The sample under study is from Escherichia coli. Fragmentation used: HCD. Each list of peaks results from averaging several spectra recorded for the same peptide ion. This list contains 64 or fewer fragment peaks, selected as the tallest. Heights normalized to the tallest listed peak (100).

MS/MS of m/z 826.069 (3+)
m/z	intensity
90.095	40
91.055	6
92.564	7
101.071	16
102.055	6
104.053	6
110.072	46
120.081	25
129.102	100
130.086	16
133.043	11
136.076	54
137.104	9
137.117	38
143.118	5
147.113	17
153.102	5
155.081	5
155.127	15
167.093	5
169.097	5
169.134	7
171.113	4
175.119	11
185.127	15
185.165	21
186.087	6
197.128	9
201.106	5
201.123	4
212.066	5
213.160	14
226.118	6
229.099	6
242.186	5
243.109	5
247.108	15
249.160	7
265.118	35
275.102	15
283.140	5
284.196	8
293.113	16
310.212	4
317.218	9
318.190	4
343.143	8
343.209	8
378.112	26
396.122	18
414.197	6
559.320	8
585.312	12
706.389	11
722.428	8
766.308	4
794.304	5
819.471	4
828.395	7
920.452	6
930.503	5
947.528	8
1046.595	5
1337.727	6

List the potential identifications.
EYCIKPMNC[Carbamidomethyl]PGHVQIFNQGLK (almost certain, 99%)

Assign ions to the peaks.
101.07  Q immonium
102.06  a1+
104.05  M immonium
110.07  H immonium
120.08  F immonium
129.10  y1-H2O+
130.09  y1-NH3+
133.04  C(cam) immonium
136.08  Y immonium
143.12  internal GL-CO
147.11  y1+
155.08  internal PG
171.11  internal GL
186.09  internal QG
201.11  internal PM-CO
229.10  internal PM
242.19  y2-H2O+
243.11  internal NQ
265.12  a2+
275.10  b2-H2O+
293.11  b2+
317.22  y3+
343.14  internal PMN
378.11  b3-H2O+
396.12  b3+
559.32  y5+
706.39  y6+
819.47  y7+
920.45  y16++
930.50  y8-NH3+
947.53  y8+
1046.60  y9+
1337.73  y12+

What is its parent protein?
Threonine--tRNA ligase (thrS, P0A8M3), residues 326 to 346.